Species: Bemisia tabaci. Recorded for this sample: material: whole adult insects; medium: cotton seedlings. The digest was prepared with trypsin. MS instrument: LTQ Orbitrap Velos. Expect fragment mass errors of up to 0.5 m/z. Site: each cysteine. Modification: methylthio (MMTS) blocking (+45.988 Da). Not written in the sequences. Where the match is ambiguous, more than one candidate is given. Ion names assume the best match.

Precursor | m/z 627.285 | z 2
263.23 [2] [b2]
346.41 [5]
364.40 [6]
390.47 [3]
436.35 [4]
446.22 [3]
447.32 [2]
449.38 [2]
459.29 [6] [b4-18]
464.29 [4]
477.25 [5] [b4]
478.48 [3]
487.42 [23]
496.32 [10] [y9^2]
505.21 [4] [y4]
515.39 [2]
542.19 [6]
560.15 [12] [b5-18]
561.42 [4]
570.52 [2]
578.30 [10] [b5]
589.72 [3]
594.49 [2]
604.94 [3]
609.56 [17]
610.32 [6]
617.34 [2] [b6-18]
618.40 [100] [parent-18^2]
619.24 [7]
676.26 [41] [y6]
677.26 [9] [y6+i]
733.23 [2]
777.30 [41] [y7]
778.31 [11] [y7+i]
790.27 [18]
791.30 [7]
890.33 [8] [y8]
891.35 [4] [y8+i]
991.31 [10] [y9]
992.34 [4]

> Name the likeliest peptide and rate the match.
LCTLTGNDQSR, 99%

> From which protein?
K Homology domain-containing protein (BEMITA_LOCUS14208, A0A9P0APU7), residues 156 to 166 (other genes whose proteins hold it: 1).

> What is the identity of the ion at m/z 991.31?
The peak at m/z 991.31 is assigned to y9, which represents the last 9 residues (TLTGNDQSR), charge 1+.

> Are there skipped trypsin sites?
There are none.

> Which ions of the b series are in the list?
b2, b4 and b5.